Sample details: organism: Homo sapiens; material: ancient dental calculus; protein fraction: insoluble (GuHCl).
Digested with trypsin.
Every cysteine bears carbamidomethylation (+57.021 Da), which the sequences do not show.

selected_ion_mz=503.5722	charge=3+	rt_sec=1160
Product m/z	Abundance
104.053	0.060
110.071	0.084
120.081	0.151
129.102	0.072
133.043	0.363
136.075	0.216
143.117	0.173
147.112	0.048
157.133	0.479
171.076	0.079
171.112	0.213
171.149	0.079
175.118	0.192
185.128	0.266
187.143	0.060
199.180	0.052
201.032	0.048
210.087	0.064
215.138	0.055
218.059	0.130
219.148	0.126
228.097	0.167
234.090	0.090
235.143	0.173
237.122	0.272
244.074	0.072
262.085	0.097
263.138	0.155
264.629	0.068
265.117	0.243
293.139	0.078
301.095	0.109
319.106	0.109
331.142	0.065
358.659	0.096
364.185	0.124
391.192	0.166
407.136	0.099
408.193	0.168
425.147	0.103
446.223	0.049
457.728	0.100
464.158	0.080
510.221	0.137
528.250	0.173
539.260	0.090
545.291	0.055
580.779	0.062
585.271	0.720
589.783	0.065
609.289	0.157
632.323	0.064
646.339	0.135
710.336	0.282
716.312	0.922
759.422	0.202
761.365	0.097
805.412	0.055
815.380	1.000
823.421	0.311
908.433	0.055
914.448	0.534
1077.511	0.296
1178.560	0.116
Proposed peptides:
- LGCTYVVMGHSER 99%
Modifications: only the fixed ones | Chemical formula: C63H101N19O20S2 | Monoisotopic mass: 1507.6912 Da | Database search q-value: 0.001
Peak annotations: {"104.053": "immonium M", "110.071": "immonium H", "133.043": "immonium C(cam)", "136.075": "immonium Y", "143.117": "a2", "171.112": "b2", "175.118": "y1", "218.059": "internal-GC", "234.090": "internal-CT-CO", "235.143": "internal-YV-CO", "237.122": "internal-TY-CO", "244.074": "internal-CT-H2O", "262.085": "internal-CT", "263.138": "internal-YV", "264.629": "y4++", "265.117": "internal-TY", "293.139": "y5++", "301.095": "internal-GCT-H2O", "319.106": "internal-GCT", "331.142": "b3", "358.659": "y6++", "364.185": "internal-TYV", "391.192": "y3", "407.136": "internal-CTY-H2O", "408.193": "y7++", "425.147": "internal-CTY", "457.728": "y8++", "528.250": "y4", "539.260": "y9++", "580.779": "y10-H2O++", "585.271": "y5", "589.783": "y10++", "716.312": "y6", "815.380": "y7", "914.448": "y8", "1077.511": "y9", "1178.560": "y10"}